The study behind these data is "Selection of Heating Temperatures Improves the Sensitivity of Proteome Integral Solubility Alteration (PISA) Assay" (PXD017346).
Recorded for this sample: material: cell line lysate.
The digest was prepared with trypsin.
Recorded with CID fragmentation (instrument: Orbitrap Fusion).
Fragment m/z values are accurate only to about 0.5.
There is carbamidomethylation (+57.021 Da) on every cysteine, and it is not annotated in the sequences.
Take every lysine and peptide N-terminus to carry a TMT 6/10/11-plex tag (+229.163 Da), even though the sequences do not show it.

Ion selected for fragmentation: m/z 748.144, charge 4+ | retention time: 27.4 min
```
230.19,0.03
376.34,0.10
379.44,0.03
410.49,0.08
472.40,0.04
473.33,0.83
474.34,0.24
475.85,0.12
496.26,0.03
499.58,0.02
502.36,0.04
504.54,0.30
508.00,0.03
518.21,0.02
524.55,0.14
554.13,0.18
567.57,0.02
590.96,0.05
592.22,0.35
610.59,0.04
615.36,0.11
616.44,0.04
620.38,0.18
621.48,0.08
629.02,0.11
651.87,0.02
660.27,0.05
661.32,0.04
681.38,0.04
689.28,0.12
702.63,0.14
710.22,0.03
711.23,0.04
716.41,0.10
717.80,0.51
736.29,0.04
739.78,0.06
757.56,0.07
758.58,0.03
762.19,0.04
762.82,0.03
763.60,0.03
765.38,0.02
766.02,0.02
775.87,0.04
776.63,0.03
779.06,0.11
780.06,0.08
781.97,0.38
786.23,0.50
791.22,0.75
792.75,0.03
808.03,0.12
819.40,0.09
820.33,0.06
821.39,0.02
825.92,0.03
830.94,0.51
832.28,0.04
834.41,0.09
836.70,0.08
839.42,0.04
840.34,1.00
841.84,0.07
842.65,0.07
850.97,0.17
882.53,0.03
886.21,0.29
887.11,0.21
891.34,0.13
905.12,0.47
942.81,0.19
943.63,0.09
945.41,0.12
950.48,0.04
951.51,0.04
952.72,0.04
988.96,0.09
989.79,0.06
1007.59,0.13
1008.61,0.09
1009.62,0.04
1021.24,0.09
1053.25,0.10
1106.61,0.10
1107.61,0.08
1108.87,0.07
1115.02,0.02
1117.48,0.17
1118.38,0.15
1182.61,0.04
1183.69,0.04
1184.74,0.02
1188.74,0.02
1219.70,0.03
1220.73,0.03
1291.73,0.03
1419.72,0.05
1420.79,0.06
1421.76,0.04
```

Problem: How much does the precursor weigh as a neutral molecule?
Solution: Multiplying (m/z − 1.00728) by 4 gives a neutral mass of 2988.547 Da.

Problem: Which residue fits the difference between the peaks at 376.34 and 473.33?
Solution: The gap is 96.99, which matches proline (P), residue mass 97.05.

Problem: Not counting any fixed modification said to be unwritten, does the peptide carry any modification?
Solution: No modification to report.

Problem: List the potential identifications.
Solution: SNAIFGMGVLAEHGGHPAQEHFPK
Confidence: very strong, 99%
Alternatives: none in contention

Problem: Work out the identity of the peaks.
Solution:
ion	m/z
y1	376.34
y2	473.33
y3	620.38
y4	757.56
y8	1182.61
y8 2+	592.22
y11 2+	717.80
y12 2+	786.23
y12 3+	524.55
y15 2+	942.81
y15 3+	629.02
b3	502.36
b4	615.36
b6	819.40
b7	950.48
b7 2+	475.85
b8	1007.59
b8 2+	504.54
b9	1106.61
b10	1219.70
b12	1419.72
b13 2+	779.06
b18 2+	988.96
b20 2+	1117.48
b4 iso1	616.44
y3 iso1	621.48
y4 iso1	758.58
b8 iso1	1008.61
b9 iso1	1107.61
y8 iso1	1183.69
b10 iso1	1220.73